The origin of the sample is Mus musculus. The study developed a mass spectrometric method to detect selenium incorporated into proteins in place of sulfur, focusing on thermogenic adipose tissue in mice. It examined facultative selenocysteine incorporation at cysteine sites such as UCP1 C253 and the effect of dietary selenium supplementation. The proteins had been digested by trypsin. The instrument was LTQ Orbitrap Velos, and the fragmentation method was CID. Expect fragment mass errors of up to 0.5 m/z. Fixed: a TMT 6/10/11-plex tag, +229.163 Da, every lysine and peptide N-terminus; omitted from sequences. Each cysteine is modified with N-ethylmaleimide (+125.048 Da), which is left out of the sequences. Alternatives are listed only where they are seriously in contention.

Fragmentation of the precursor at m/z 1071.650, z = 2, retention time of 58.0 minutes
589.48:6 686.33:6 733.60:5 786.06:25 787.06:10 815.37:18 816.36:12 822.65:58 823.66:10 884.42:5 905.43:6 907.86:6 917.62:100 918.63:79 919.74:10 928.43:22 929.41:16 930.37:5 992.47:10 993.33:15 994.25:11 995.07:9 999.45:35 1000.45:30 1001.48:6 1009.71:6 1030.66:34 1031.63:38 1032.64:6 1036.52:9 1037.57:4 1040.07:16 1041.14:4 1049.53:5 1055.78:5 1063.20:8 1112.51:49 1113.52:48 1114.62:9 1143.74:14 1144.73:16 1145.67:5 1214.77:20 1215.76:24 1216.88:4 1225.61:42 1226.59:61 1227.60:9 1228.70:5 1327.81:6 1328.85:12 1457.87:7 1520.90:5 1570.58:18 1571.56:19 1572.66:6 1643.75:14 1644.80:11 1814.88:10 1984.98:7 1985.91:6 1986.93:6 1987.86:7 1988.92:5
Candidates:
1) VCEEIAIIPSKK [0.99]
Calculated monoisotopic mass: 2141.2738 Da
Explained intensity: 35%
Backbone bonds with an ion: 7 of 11
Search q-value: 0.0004
Precursor neutral mass: 2141.285 Da
Order not fixed by the main ion series: V1-E3, P9-S10
Fragment ions: 686.33 (b3) | 733.60 (y2) | 815.37 (b4) | 816.36 (b4 isotope) | 917.62 (y4) | 928.43 (b5) | 929.41 (b5 isotope) | 999.45 (b6) | 1030.66 (y5) | 1112.51 (b7) | 1143.74 (y6) | 1214.77 (y7) | 1225.61 (b8) | 1327.81 (y8)